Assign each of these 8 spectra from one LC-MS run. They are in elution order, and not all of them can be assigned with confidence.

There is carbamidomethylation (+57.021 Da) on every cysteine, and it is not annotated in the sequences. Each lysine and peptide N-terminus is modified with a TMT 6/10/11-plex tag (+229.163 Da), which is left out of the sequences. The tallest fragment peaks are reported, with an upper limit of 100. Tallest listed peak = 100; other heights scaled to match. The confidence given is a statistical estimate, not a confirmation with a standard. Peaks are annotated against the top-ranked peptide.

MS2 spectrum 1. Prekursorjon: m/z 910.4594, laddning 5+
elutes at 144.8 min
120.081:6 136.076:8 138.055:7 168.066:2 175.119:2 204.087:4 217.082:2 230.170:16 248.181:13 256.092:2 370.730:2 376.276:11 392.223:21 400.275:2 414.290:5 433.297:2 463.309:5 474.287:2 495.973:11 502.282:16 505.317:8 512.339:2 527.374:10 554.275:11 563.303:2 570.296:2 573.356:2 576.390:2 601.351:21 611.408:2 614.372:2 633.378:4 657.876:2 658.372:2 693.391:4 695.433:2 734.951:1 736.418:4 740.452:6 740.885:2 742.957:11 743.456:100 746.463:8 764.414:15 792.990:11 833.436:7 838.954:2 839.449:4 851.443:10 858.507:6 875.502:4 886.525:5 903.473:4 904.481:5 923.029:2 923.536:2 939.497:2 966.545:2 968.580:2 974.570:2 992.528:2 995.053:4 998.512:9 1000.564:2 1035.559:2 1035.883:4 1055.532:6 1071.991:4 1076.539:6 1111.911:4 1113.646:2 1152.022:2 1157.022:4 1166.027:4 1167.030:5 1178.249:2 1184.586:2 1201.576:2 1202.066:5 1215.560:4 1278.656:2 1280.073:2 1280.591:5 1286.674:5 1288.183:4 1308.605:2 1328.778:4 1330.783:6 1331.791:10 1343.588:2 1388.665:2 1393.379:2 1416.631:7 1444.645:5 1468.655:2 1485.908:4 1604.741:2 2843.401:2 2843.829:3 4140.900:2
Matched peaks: y9++ = 743.456, b4+ = 601.351, intact tag = 230.170, b3+ = 502.282, b5+ = 764.414, y9+++ = 495.973, y1+ = 376.276, y10++ = 792.990, b6+ = 851.443, b7+ = 998.512, imm(Y) = 136.076, y2+ = 505.317, y4+ = 746.463, b25++ = 1416.631, b6-H2O+ = 833.436, y11++ = 858.507, int. PGKVE = 740.452, imm(F) = 120.081, b8+ = 1055.532, b11+ = 1444.645, y3+ = 633.378, y9+ = 1485.908, b9+ = 1215.560, b18++ = 1071.991, b20-H2O++ = 1157.022, y14++ = 995.053, y5+ = 875.502, a5+ = 736.418, b20++ = 1166.027, y12++ isotope = 923.536, int. PGK = 512.339, a3+ = 474.287, int. VPGK = 611.408, b23++ = 1308.605, y12++ = 923.029, y6+ = 974.570, a4+ = 573.356, b22++ = 1280.073, y13++ = 966.545, b24-NH3++ = 1343.588, int. DT = 217.082, y9-NH3++ = 734.951
Interpretation: SGQVYSFGCNDEGALGRDTSVEGSEMVPGKVELQEK via the M+1 peak, probability 99%
Theoretical neutral mass: 4546.2564 Da
Matched intensity: 60%
Species: Homo sapiens
Order taken from the database: S1-Q3, N10-D11, E12-D18, T19-S20, V21-E22, P28-K30

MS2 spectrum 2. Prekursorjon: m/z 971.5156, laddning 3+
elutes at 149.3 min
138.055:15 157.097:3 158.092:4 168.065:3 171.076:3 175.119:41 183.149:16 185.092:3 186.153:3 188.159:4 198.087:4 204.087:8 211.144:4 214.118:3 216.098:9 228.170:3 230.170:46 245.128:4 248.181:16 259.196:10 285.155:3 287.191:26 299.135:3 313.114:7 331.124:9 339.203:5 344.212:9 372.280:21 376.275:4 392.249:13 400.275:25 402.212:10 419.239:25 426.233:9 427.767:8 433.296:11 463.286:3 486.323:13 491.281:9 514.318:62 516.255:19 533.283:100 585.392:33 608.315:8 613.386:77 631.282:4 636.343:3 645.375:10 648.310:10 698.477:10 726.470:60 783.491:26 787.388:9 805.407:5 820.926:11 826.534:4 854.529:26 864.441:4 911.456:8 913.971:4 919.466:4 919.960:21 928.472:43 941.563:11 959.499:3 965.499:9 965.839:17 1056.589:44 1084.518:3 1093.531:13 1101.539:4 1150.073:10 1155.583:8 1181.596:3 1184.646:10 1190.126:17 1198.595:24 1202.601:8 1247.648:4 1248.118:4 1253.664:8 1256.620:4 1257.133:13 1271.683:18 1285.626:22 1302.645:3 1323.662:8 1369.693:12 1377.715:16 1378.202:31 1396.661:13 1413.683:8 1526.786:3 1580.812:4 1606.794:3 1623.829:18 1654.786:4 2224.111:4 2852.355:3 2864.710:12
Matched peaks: y4+ = 533.283, b4+ = 613.386, b3+ = 514.318, b5+ = 726.470, intact tag = 230.170, b9+ = 1056.589, y16++ = 928.472, y1+ = 175.119, a4+ = 585.392, b1+ = 287.191, b7+ = 854.529, b6+ = 783.491, y3+ = 419.239, b2+ = 400.275, y10-NH3+ = 1198.595, y11-NH3+ = 1285.626, y16-NH3++ = 919.960, a2+ = 372.280, y4-NH3+ = 516.255, y14-NH3+ = 1623.829, b11+ = 1271.683, precursor-NH3+++ isotope = 965.839, b21++ = 1190.126, int. PL-CO = 183.149, y20++ = 1093.531, a3+ = 486.323, b8+ = 941.563, y14++ = 820.926, y5+ = 648.310, a1+ = 259.196, a5+ = 698.477, y21++ = 1150.073, y3-NH3+ = 402.212, b10+ = 1184.646, int. SDQ = 331.124, precursor-NH3+++ = 965.499, int. QSPL = 426.233, y6-NH3+ = 787.388, int. QS = 216.098, y10++ = 608.315, y12-NH3+ = 1413.683, b11-H2O+ = 1253.664, int. SDQ-H2O = 313.114, int. PLQ = 339.203, y16-H2O++ = 919.466, int. QS-H2O = 198.087, y23++ = 1256.620, a7+ = 826.534, y1-NH3+ = 158.092, int. PL = 211.144, y15++ = 864.441, int. PF = 245.128, y23-NH3++ = 1248.118, y5-NH3+ = 631.282, y9-NH3+ = 1101.539, int. NV = 214.118, y11+ = 1302.645, y20-H2O++ = 1084.518, int. PSN = 299.135, int. SP-CO = 157.097, int. SP = 185.092
Interpretation: GLNVIGASDQSPLQSPSNLRDNPFR via the M+1 peak, probability 99%
Theoretical neutral mass: 2910.5151 Da
Matched intensity: 78%
Species: Homo sapiens
Order taken from the database: P12-Q14, P16-R20, P23-F24

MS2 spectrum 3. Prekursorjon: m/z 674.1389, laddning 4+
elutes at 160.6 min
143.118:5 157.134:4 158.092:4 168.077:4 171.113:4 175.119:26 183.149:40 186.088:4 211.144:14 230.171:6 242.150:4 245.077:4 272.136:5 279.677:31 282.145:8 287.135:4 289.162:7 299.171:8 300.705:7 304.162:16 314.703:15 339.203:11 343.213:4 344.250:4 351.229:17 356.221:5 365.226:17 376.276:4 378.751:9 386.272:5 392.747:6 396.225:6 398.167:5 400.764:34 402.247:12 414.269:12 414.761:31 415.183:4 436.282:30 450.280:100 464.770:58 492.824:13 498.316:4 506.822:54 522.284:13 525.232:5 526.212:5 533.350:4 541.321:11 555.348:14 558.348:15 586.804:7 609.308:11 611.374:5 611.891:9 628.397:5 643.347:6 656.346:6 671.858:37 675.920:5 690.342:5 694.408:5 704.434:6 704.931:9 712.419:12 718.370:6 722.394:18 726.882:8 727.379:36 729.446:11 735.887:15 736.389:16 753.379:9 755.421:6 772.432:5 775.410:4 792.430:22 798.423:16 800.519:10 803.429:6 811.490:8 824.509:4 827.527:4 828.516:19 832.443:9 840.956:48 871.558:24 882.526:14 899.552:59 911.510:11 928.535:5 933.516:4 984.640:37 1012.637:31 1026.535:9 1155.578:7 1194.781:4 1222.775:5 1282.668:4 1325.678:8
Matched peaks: b6++ = 450.280, b6+ = 899.552, y8++ = 464.770, b7++ = 506.822, y15++ = 840.956, int. LP-CO = 183.149, y12++ = 671.858, a7+ = 984.640, y6-NH3+ = 727.379, b5++ = 414.761, b7+ = 1012.637, y4++ = 279.677, y1+ = 175.119, a6+ = 871.558, y14++ = 792.430, b5+ = 828.516, b4++ = 365.226, y7-NH3+ = 798.423, y13++ isotope = 736.389, y4+ = 558.348, b3++ = 314.703, y13++ = 735.887, b8++ = 555.348, int. LP = 211.144, b6-NH3+ = 882.526, y9++ = 522.284, b4-NH3+ = 712.419, y3+ = 402.247, y4-NH3+ = 541.321, int. PLQ = 339.203, y8-NH3+ = 911.510, b4+ = 729.446, a5+ = 800.519, y15-NH3++ = 832.443, y9-NH3+ = 1026.535, b9++ = 611.891, b11++ isotope = 704.931, b5-NH3+ = 811.490, y13-H2O++ = 726.882, int. LQG = 299.171, y12-NH3+ = 1325.678, y2+ = 289.162, y10++ = 586.804, y10-NH3+ = 1155.578, int. PLQG = 396.225, y5-NH3+ = 656.346, b11++ = 704.434, y11++ = 643.347, intact tag = 230.171, b3-NH3+ = 611.374, b1+ = 386.272, y8+ = 928.535, b4-H2O++ = 356.221, y2-NH3+ = 272.136, b10++ = 675.920, int. VA-CO = 143.118, b3+ = 628.397, b9+ = 1222.775, int. QG = 186.088, a9+ = 1194.781, int. LQ = 242.150, int. ED = 245.077, int. VA = 171.113, int. GLED = 415.183, y1-NH3+ = 158.092
Interpretation: RLETVALPLQGLEDLAADRINR via the M+1 peak, probability 99%
Theoretical neutral mass: 2691.5235 Da
Matched intensity: 79%
Species: Homo sapiens
Order taken from the database: L2-E3, L15-D18

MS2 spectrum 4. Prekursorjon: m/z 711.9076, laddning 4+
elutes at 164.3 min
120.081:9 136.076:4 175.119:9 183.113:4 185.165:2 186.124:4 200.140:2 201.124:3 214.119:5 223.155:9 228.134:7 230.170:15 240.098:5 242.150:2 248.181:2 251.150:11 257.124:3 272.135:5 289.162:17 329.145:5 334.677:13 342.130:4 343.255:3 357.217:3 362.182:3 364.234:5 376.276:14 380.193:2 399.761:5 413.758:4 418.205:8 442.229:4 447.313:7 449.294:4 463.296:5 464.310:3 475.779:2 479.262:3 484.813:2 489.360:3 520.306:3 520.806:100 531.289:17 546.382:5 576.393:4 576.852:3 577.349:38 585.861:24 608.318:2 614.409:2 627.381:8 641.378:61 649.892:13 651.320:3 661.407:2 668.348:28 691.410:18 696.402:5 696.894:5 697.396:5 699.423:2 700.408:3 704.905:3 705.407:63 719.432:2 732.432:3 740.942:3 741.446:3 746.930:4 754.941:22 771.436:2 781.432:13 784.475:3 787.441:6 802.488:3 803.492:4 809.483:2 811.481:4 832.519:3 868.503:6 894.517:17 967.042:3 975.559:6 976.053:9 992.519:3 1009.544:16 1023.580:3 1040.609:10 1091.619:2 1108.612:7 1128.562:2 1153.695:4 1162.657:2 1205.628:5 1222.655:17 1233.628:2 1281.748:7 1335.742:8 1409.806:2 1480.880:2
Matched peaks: b8++ = 520.806, b11++ = 705.407, b10++ = 641.378, b9++ = 577.349, y5+ = 668.348, b12++ = 754.941, y4+ = 531.289, y10+ = 1222.655, y7+ = 894.517, y2+ = 289.162, y8+ = 1009.544, intact tag = 230.170, y5++ = 334.677, y6+ = 781.432, int. IH = 251.150, b8+ = 1040.609, int. IH-CO = 223.155, y1+ = 175.119, b16++ isotope = 976.053, y3+ = 418.205, y11+ = 1335.742, int. NI = 228.134, y9+ = 1108.612, b10+ = 1281.748, b16++ = 975.559, b14++ = 868.503, y2-NH3+ = 272.135, b11-NH3++ isotope = 697.396, b7++ = 463.296, b5-NH3+ = 696.402, int. NVD = 329.145, b11-NH3++ = 696.894, int. LIH = 364.234, y10-NH3+ = 1205.628, int. VN = 214.119, b13++ = 811.481, b6++ = 413.758, int. VN-CO = 186.124, int. NIVD = 442.229, b9+ = 1153.695, y5-NH3+ = 651.320, b16-NH3++ = 967.042, b8-NH3+ = 1023.580, int. DLIH = 479.262, b5++ = 357.217, int. QQ = 257.124, y8-NH3+ = 992.519, int. HIE-H2O = 362.182, int. NI-CO = 200.140, b3-NH3++ = 242.150, b11+ = 1409.806, int. HIE = 380.193
Interpretation: GGRVNIVDLQQVINVDLIHIENR via the M+1 peak, probability 99%
Theoretical neutral mass: 2842.5980 Da
Matched intensity: 74%
Species: Homo sapiens
Order taken from the database: G1-N5

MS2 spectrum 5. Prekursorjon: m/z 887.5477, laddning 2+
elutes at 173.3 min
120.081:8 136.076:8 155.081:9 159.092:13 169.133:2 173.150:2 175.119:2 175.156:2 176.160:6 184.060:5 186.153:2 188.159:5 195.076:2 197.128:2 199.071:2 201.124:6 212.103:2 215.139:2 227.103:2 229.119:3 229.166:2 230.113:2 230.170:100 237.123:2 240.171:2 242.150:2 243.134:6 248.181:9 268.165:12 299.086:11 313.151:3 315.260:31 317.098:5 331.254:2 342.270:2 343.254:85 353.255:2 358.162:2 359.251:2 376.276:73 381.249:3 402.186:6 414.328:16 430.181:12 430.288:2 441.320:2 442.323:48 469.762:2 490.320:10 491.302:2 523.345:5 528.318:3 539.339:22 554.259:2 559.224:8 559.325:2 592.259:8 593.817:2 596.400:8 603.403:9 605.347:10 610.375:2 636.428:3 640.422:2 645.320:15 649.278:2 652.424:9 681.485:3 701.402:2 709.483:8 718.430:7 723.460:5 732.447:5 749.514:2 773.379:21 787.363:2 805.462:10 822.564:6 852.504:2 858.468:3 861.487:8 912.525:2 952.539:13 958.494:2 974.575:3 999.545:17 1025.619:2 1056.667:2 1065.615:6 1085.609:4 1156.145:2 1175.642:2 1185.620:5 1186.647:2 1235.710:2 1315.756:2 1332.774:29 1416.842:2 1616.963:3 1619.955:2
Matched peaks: intact tag = 230.170, b1+ = 343.254, y1+ = 376.276, b2+ = 442.323, a1+ = 315.260, y10+ = 1332.774, a2+ = 414.328, y6+ = 952.539, int. PGI = 268.165, y5+ = 805.462, y3+ = 605.347, int. PG = 155.081, b4+ = 596.400, b5+ = 709.483, imm(F) = 120.081, y4+ = 718.430, y7+ = 1065.615, int. SL = 201.124, b6+ = 822.564, a5+ = 681.485, int. PGIIF = 528.318, int. PGII = 381.249, y10-NH3+ = 1315.756, y2+ = 491.302, b8+ = 1056.667, y4-NH3+ = 701.402, y1-NH3+ = 359.251, int. VP = 197.128, y9+ = 1235.710, int. VP-CO = 169.133
Interpretation: LVPGIIFSLNDK, probability 99%
Theoretical neutral mass: 1773.0806 Da
Matched intensity: 61%
Species: Homo sapiens
Order taken from the database: none

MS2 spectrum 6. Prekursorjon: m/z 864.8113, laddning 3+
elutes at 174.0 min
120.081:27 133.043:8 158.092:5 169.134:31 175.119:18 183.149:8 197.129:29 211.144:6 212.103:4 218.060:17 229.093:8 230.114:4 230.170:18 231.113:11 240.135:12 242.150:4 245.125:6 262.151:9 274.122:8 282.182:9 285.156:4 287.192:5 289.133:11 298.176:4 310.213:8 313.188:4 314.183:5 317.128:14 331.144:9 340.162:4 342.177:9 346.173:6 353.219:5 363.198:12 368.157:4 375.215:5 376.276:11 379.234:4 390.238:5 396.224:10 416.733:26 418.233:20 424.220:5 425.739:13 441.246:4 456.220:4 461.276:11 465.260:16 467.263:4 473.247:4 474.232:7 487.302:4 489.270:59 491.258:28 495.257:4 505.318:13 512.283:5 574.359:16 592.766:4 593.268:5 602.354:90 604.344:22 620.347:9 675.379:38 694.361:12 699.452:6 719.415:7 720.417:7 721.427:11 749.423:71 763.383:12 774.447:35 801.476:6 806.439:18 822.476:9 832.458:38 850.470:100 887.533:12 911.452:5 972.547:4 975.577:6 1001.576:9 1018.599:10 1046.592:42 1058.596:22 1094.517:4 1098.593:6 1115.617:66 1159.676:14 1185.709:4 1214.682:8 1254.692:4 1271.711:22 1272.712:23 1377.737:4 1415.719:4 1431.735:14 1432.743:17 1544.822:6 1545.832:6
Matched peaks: b6+ = 850.470, b4+ = 602.354, b5+ = 749.423, y11+ = 1115.617, b3+ = 489.270, b8+ = 1046.592, b6-H2O+ = 832.458, y6+ = 675.379, y7+ = 774.447, int. PV-CO = 169.134, int. PV = 197.129, y4+ = 491.258, imm(F) = 120.081, y13+ isotope = 1272.712, y13+ = 1271.711, y5+ = 604.344, y10+ = 1058.596, b2+ = 418.233, y1+ = 175.119, intact tag = 230.170, int. CG = 218.060, y14+ isotope = 1432.743, a4+ = 574.359, y14+ = 1431.735, int. CGV = 317.128, b9+ = 1159.676, y3+ = 363.198, y8+ = 887.533, a5+ = 721.427, a3+ = 461.276, a8+ = 1018.599, int. GGNL = 342.177, y2+ = 262.151, y9+ = 1001.576, int. ICG = 331.144, a6+ = 822.476, int. GGN = 229.093, imm(C(cam)) = 133.043, int. PVI = 310.213, y12+ = 1214.682, int. IC = 274.122, y4-NH3+ = 474.232, y15+ isotope = 1545.832, y11-NH3+ = 1098.593, y2-NH3+ = 245.125, y3-NH3+ = 346.173, y15+ = 1544.822, y1-NH3+ = 158.092, b1+ = 287.192, a2+ = 390.238, y13-NH3+ = 1254.692, y4-H2O+ = 473.247, int. AIQ = 313.188, int. IQ = 242.150, int. QT = 230.114, int. QT-H2O = 212.103, int. TPV = 298.176, int. GNL = 285.156
Interpretation: GMAIFTPVICGVGGNLVAIQTSR via the M+2 peak, probability 99%
Theoretical neutral mass: 2589.3974 Da
Matched intensity: 78%
Species: Homo sapiens
Order taken from the database: P7-V8

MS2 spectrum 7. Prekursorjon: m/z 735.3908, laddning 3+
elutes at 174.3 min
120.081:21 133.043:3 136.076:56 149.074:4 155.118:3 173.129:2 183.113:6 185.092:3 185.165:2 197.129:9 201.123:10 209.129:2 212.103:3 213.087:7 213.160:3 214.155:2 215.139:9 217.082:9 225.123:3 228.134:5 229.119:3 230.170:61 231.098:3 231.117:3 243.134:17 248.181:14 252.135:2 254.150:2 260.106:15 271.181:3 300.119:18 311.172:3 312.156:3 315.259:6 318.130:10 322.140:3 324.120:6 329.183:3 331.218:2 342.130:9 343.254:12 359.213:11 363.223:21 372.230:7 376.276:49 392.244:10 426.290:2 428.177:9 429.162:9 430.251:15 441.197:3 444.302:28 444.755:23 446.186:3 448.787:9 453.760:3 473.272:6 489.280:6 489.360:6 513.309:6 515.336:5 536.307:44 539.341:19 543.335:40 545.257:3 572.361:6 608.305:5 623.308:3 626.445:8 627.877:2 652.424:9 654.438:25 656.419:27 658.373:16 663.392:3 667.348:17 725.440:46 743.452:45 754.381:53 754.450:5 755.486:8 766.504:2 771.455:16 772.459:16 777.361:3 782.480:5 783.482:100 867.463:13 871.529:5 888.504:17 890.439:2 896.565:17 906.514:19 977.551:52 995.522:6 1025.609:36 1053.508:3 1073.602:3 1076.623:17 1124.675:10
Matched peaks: intact tag = 230.170, imm(Y) = 136.076, y4+ = 754.381, b7+ = 977.551, y1+ = 376.276, b5-H2O+ = 725.440, b5+ = 743.452, y2+ = 536.307, b3+ = 543.335, b4+ = 656.419, b6+ = 906.514, y3+ = 667.348, b6-H2O+ = 888.504, b8+ = 1076.623, b2+ = 430.251, int. MQ = 260.106, y5+ = 867.463, b1+ = 359.213, int. IS = 201.123, y6+ = 995.522, int. IS-H2O = 183.113, a3+ = 515.336, imm(C(cam)) = 133.043, int. VM = 231.117, int. QIS-H2O = 311.172, int. SYA = 322.140, int. QIS = 329.183, int. IS-CO = 173.129, a1+ = 331.218
Interpretation: EALISYAVMQISMCK via the M+2 peak, probability 50%; EALISYAVMQ[Deamidated]ISMCK via the M+1 peak, probability 40%
The extra dalton could be deamidation or an isotope peak.
Species: Homo sapiens

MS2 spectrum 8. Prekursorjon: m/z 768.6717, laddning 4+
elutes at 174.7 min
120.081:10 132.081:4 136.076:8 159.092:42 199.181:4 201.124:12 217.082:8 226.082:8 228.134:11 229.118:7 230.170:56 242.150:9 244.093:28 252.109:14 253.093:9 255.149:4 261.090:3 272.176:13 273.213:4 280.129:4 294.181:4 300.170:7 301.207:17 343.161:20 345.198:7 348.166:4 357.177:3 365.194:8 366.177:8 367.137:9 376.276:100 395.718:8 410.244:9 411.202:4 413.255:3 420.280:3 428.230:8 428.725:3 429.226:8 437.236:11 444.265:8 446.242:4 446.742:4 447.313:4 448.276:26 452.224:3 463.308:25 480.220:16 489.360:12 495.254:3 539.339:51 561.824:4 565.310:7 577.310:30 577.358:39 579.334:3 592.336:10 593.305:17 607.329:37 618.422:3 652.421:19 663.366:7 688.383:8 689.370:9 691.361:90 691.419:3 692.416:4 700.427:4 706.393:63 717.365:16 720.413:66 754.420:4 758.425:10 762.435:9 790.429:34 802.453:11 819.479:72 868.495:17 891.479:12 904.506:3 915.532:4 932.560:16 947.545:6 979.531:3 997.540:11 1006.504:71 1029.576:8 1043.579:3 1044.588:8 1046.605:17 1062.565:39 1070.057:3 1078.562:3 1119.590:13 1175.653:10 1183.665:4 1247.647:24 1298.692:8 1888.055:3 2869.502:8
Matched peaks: y1+ = 376.276, b4+ = 691.361, y5+ = 819.479, b7+ = 1006.504, y4+ = 706.393, intact tag = 230.170, imm(W) = 159.092, b5+ = 790.429, int. EN = 244.093, b2+ = 448.276, y2+ = 463.308, b9+ = 1247.647, int. ENV = 343.161, b1+ = 301.207, y7+ = 1046.605, y6+ = 932.560, int. LDHN = 480.220, int. HN = 252.109, int. WL-CO = 272.176, b8+ = 1119.590, b6+ = 891.479, int. VT = 201.124, y5-NH3+ = 802.453, int. NL = 228.134, y8++ = 592.336, imm(F) = 120.081, y5++ = 410.244, int. DHN = 367.137, int. LQ = 242.150, int. DH = 253.093, y4-NH3+ = 689.370, a5+ = 762.435, int. TD = 217.082, y4-H2O+ = 688.383, int. LDH = 366.177, int. HNL = 365.194, y9+ = 1298.692, int. EN-H2O = 226.082, y7-NH3+ = 1029.576, int. LQW = 428.230, int. WL = 300.170, a4+ = 663.366, int. DL = 229.118, y8+ = 1183.665, y11-NH3++ = 754.420, y6-NH3+ = 915.532, a1+ = 273.213, b16++ = 1070.057, int. DLQ = 357.177, a2+ = 420.280, int. WLI = 413.255
Interpretation: AFENVTDLQWLILDHNLLENSK via the M+1 peak, probability 99%
Theoretical neutral mass: 3069.6541 Da
Matched intensity: 64%
Species: Homo sapiens
Order taken from the database: E3-N4, W10-L13, E19-N20

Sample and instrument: Sample species: Homo sapiens. Experimental condition: material: lung tissue; clinical group: never-smoker lung adenocarcinoma without EGFR or ALK alteration; extract: tryptic peptides, high-pH reversed-phase fraction, global proteome; fraction: 5. Protein cleavage by trypsin. Instrument and fragmentation method: Q Exactive, HCD.